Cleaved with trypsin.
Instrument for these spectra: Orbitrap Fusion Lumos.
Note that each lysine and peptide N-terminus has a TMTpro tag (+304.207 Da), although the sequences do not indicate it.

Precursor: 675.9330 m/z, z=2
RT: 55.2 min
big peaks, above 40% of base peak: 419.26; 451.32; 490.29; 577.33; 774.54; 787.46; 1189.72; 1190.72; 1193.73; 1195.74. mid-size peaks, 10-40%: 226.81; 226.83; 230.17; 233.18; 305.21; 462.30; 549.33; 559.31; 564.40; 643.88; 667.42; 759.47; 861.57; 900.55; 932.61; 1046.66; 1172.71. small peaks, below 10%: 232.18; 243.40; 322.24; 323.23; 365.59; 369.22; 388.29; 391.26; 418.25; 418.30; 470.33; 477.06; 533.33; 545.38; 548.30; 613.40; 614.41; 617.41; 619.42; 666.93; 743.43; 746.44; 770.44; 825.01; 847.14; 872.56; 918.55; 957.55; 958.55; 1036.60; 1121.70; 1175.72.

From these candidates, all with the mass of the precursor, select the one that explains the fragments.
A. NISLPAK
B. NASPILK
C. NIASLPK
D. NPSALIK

B, i.e. NASPILK. b and y ions matched in the spectrum: 5 for A, 10 for B, 4 for C and 6 for D.

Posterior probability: 98%
Peak labels:
* 305.21 = intact tag
* 391.26 = a1
* 419.26 = b1
* 451.32 = y1
* 462.30 = a2
* 490.29 = b2
* 549.33 = a3
* 559.31 = b3-H2O
* 564.40 = y2
* 577.33 = b3
* 666.93 = p-H2O^2
* 667.42 = p-NH3^2
* 759.47 = a5
* 770.44 = b5-NH3
* 774.54 = y4
* 787.46 = b5
* 861.57 = y5
* 900.55 = b6
* 932.61 = y6